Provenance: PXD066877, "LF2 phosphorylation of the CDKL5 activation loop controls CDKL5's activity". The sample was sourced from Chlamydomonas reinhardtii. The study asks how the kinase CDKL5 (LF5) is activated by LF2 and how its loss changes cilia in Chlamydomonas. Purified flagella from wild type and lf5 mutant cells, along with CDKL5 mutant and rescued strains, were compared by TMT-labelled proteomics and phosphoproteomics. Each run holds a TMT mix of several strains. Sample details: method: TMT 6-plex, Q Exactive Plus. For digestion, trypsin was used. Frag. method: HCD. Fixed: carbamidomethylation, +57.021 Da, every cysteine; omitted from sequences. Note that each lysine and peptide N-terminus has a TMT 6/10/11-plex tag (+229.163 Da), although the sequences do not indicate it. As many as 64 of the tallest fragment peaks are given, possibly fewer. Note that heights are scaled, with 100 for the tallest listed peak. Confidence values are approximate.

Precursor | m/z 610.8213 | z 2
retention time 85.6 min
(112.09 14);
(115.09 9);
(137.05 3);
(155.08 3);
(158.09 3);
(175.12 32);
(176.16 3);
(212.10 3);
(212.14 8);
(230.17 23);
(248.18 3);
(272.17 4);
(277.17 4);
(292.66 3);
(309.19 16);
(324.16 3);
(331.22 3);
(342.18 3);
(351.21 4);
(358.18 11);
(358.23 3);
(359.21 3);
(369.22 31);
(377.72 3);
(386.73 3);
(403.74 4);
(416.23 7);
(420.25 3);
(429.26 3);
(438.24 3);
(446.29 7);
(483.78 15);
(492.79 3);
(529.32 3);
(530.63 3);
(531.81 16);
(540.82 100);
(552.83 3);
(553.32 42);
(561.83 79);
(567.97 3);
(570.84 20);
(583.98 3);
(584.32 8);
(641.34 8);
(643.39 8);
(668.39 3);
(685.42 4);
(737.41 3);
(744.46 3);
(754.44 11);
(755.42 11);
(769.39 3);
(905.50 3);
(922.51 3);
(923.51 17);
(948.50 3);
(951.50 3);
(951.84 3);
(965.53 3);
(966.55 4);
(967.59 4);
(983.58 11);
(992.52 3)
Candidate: EGLRS(ph)PPR (99%)
Mods: phosphorylation on S5
Molecular formula: C46[13C]4H87N15[15N]O17P
Theoretical neutral mass: 1219.6277 Da
Precursor mass error: +0.3 ppm
Matched intensity: 36%
Bond coverage: 7 of 7
Source protein: Cyclic nucleotide-binding domain-containing protein (CHLRE_07g343400v5, A0A2K3DKS7)
Organism: Chlamydomonas reinhardtii
Fragment ions: 112.09: imm(R-17), 158.09: y1-17, 175.12: y1, 230.17: whole tag, 272.17: y2, 331.22: a1, 351.21: y3-18, 359.21: b1, 369.22: y3, 377.72: b5-98^2+, 416.23: b2, 438.24: y4-98, 529.32: b3, 561.83: precursor-98^2+, 668.39: b4-17, 685.42: b4, 754.44: b5-98